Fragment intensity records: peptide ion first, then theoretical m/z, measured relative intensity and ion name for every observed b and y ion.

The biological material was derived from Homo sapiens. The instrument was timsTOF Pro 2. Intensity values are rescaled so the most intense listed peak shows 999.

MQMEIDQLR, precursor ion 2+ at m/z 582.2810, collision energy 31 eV
260.106	388	b2
288.203	330	y2
391.147	249	b3
416.262	133	y3
520.189	298	b4
531.289	653	y4
633.273	262	b5
644.373	818	y5
748.300	74	b6
773.415	789	y6
876.359	74	b7
904.456	999	y7
1032.514	74	y8

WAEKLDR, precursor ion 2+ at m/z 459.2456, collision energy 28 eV
258.124	151	b2
387.166	232	b3
403.230	243	y3
515.261	313	b4
531.325	419	y4
628.345	141	b5
660.367	661	y5
731.405	999	y6
743.372	176	b6

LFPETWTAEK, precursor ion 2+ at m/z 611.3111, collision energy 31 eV
261.160	239	b2
448.240	174	y4
634.320	201	y5
735.367	255	y6
774.382	197	b6
864.410	509	y7
875.430	39	b7
946.467	123	b8
961.463	999	y8
1075.510	158	b9
1108.531	162	y9

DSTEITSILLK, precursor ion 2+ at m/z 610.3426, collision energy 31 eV
304.114	432	b3
433.157	302	b4
546.241	358	b5
573.397	438	y5
647.288	351	b6
674.445	999	y6
787.529	604	y7
916.571	142	y8
1017.619	210	y9

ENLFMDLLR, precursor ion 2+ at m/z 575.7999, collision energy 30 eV
244.093	287	b2
357.177	833	b3
401.287	678	y3
516.314	672	y4
647.354	999	y5
750.313	155	b6
794.423	856	y6
907.507	568	y7
1021.550	144	y8

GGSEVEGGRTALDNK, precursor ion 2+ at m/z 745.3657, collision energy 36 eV
261.156	580	y2
331.125	655	b4
376.183	591	y3
430.193	559	b5
489.267	526	y4
559.236	999	b6
661.352	440	y6
829.380	269	b9
930.428	247	b10
931.496	279	y9
1001.465	473	b11
1060.538	612	y10
1114.549	311	b12
1159.607	118	y11
1229.576	634	b13
1343.619	483	b14

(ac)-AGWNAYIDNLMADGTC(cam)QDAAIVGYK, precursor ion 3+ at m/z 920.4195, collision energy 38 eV
357.156	620	b3
367.198	913	y3
466.266	431	y4
471.199	568	b4
542.236	663	b5
562.774	620	y10(2+)
579.350	525	y5
613.298	999	y11(2+)
641.808	973	y12(2+)
650.387	319	y6
705.299	310	b6
721.424	534	y7
734.840	646	y14(2+)
800.361	663	y15(2+)
818.383	534	b7
836.451	301	y8
933.410	86	b8
964.510	379	y9
971.438	629	y18(2+)
1027.980	698	y19(2+)
1047.453	190	b9
1124.541	112	y10
1145.030	405	y21(2+)
1160.537	310	b10
1202.051	706	y22(2+)
1282.610	525	y12
1291.578	655	b11
1295.091	310	y23(2+)
1362.615	456	b12
1468.674	86	y14

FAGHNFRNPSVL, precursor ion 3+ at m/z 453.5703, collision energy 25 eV
276.134	503	b3
472.728	999	b8(2+)
521.254	551	b9(2+)
527.236	427	b5
529.298	427	y5
542.288	179	y9(2+)
564.770	972	b10(2+)
570.799	344	y10(2+)
606.318	668	y11(2+)
614.305	475	b11(2+)
674.305	317	b6
685.399	551	y6
830.406	227	b7
944.449	407	b8
1128.533	220	b10

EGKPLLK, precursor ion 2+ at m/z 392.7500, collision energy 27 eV
260.197	743	y2
315.166	169	b3
373.281	279	y3
412.219	204	b4
470.334	999	y4
525.303	614	b5
598.429	431	y5
638.387	118	b6
655.450	362	y6

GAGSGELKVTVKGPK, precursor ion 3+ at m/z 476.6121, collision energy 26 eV
244.166	138	y2
301.187	90	y3
364.737	101	y7(2+)
428.784	146	y8(2+)
429.282	149	y4
485.326	168	y9(2+)
528.350	57	y5
549.848	138	y10(2+)
572.267	65	b7
578.358	200	y11(2+)
621.874	214	y12(2+)
629.398	149	y6
641.362	89	b14(2+)
650.385	999	y13(2+)
685.904	129	y14(2+)
700.362	70	b8
728.466	120	y7
799.431	34	b9
856.561	118	y8
900.479	89	b10
969.646	36	y9

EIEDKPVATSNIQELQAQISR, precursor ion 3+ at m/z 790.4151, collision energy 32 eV
243.134	519	b2
262.151	79	y2
372.177	669	b3
375.235	252	y3
487.203	480	b4
503.294	488	y4
536.791	503	y9(2+)
574.331	574	y5
592.793	346	b11(2+)
593.333	338	y10(2+)
615.298	732	b5
649.335	850	b12(2+)
650.354	519	y11(2+)
702.389	920	y6
712.351	763	b6
713.365	834	b13(2+)
777.886	503	b14(2+)
811.420	464	b7
815.473	409	y7
834.428	999	b15(2+)
877.973	385	y16(2+)
898.457	433	b16(2+)
933.976	354	b17(2+)
944.516	425	y8
983.504	456	b9
998.005	157	b18(2+)
999.534	362	y18(2+)
1054.547	456	b19(2+)
1064.056	472	y19(2+)
1070.536	252	b10
1072.575	299	y9
1184.579	448	b11
1185.659	102	y10
1297.663	87	b12
1554.765	315	b14

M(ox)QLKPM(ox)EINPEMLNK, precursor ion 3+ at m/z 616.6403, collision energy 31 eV
259.144	148	b4(2+)
261.156	245	y2
276.101	847	b2
366.191	618	y6(2+)
389.185	449	b3
423.213	719	y7(2+)
445.709	423	b7(2+)
502.251	254	b8(2+)
505.280	474	y4
517.280	85	b4
559.273	267	b9(2+)
607.799	326	b10(2+)
614.333	97	b5
617.794	300	y10(2+)
634.323	999	y5
666.320	466	y11(2+)
672.320	262	b11(2+)
730.368	360	y12(2+)
731.376	876	y6
737.841	347	b12(2+)
761.368	182	b6
786.910	372	y13(2+)
845.419	440	y7
850.939	466	y14(2+)
890.411	313	b7
958.503	220	y8
1003.495	174	b8
1117.538	237	b9
1331.633	110	y11
1474.674	182	b12

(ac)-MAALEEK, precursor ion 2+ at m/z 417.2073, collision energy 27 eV
276.155	292	y2
316.133	425	b3
405.198	685	y3
518.282	999	y4
558.259	213	b5
589.319	117	y5